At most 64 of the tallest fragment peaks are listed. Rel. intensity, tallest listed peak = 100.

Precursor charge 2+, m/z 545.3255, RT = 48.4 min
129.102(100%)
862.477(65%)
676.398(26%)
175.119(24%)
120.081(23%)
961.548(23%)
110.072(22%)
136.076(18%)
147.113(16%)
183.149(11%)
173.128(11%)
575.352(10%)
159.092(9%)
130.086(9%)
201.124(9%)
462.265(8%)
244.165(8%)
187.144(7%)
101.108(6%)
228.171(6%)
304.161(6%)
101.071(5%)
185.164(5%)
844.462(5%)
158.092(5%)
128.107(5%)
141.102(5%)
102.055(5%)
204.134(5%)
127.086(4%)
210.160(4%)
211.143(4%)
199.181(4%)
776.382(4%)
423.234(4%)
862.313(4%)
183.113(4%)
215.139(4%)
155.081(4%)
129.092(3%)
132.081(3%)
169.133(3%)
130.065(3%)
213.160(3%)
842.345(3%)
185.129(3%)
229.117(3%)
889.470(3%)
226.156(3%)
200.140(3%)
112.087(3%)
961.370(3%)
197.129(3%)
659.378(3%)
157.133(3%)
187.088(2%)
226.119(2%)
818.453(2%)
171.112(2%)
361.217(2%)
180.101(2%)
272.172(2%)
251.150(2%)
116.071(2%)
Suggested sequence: KVWTITSVR, 0.99
Mods: none
Molecular formula: C50H84N14O13
Organism: Homo sapiens
Precursor neutral mass: 1088.636 Da
Peak labels:
129.102(100%) (?)
862.477(65%) (y7)
676.398(26%) (y6)
175.119(24%) (y1)
120.081(23%) (?)
961.548(23%) (y8)
110.072(22%) (?)
136.076(18%) (?)
147.113(16%) (?)
183.149(11%) (?)
173.128(11%) (?)
575.352(10%) (y5)
159.092(9%) (imm W)
130.086(9%) (?)
201.124(9%) (?)
462.265(8%) (y4)
244.165(8%) (?)
187.144(7%) (?)
101.108(6%) (a1)
228.171(6%) (b2)
304.161(6%) (?)
101.071(5%) (?)
185.164(5%) (?)
844.462(5%) (y7-H2O)
158.092(5%) (y1-NH3)
128.107(5%) (?)
141.102(5%) (?)
102.055(5%) (?)
204.134(5%) (?)
127.086(4%) (?)
210.160(4%) (b2-H2O)
211.143(4%) (b2-NH3)
199.181(4%) (?)
776.382(4%) (?)
423.234(4%) (y7-NH3++)
862.313(4%) (?)
183.113(4%) (?)
215.139(4%) (?)
155.081(4%) (?)
129.092(3%) (?)
132.081(3%) (?)
169.133(3%) (?)
130.065(3%) (?)
213.160(3%) (?)
842.345(3%) (?)
185.129(3%) (?)
229.117(3%) (?)
889.470(3%) (?)
226.156(3%) (?)
200.140(3%) (?)
112.087(3%) (imm R-NH3)
961.370(3%) (?)
197.129(3%) (?)
659.378(3%) (y6-NH3)
157.133(3%) (?)
187.088(2%) (?)
226.119(2%) (?)
818.453(2%) (?)
171.112(2%) (?)
361.217(2%) (y3)
180.101(2%) (?)
272.172(2%) (?)
251.150(2%) (?)
116.071(2%) (?)

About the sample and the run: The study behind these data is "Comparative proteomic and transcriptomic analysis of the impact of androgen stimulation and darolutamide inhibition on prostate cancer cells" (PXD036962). Organism of origin: Homo sapiens. Recorded for this sample: strain: VCaP; material: prostate cancer cell line. The peptides come from proteins digested with trypsin. The measurements used Q Exactive Plus as the mass spectrometer and HCD for fragmentation.